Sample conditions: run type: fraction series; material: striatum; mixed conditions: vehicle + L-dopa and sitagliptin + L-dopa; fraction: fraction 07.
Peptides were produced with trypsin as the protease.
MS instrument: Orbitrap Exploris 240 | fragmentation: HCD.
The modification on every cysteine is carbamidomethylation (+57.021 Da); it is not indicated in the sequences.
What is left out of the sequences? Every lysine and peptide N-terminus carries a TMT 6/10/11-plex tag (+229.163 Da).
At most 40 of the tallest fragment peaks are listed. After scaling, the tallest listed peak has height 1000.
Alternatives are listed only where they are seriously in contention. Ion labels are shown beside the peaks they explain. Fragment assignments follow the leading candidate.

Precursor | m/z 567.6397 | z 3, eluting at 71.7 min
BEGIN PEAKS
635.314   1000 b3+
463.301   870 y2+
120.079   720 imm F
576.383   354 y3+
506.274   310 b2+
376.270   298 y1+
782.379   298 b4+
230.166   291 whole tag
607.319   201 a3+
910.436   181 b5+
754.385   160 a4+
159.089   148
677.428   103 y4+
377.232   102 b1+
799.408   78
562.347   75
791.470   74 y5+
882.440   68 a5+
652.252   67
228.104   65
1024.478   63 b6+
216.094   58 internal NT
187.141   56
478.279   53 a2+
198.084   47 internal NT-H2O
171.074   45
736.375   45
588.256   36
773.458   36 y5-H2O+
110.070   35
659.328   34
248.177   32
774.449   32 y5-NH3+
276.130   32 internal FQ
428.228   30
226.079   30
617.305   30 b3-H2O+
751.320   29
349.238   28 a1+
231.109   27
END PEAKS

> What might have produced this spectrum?
FEEFQNTLSK (0.99)